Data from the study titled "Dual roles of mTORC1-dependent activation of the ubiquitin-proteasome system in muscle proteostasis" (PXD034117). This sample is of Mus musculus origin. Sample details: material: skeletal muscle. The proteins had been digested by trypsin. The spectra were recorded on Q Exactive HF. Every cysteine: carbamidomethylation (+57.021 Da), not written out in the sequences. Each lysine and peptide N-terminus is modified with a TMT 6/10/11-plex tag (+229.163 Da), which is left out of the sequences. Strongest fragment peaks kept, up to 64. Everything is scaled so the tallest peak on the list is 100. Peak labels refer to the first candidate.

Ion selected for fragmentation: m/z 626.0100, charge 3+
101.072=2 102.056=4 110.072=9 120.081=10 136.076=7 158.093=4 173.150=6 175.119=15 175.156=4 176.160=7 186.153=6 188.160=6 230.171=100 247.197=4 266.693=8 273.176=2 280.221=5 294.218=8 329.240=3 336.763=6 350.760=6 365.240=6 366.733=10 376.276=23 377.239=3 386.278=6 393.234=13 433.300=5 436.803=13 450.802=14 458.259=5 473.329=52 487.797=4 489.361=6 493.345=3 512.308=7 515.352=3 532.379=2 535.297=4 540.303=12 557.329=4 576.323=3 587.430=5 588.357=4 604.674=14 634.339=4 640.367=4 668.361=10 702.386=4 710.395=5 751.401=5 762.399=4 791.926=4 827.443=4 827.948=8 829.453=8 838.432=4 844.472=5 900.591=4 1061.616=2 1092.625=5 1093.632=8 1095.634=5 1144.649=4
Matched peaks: 101.072 immonium Q | 102.056 immonium E | 120.081 immonium F | 136.076 immonium Y | 158.093 y1-NH3 | 175.119 y1 | 230.171 intact tag | 266.693 y2++ | 365.240 a1 | 366.733 y4++ | 393.234 b1 | 487.797 y6++ | 512.308 a2 | 515.352 y2-NH3 | 532.379 y2 | 540.303 b2 | 604.674 p-CH4SO+++ | 640.367 a3 | 668.361 b3 | 751.401 b4-CH4SO | 838.432 b5-CH4SO | 844.472 y5-NH3 | 1061.616 y7 | 1144.649 y8-CH4SO
Peptide call: YFQM[+15.9949]SLEAEKR
How sure: near certain, 99%
Competing matches: none in contention
Modified residues: oxidation on M4
Chemical formula: C78[13C]8H136N18[15N]2O24S
Share of listed intensity explained: 47%
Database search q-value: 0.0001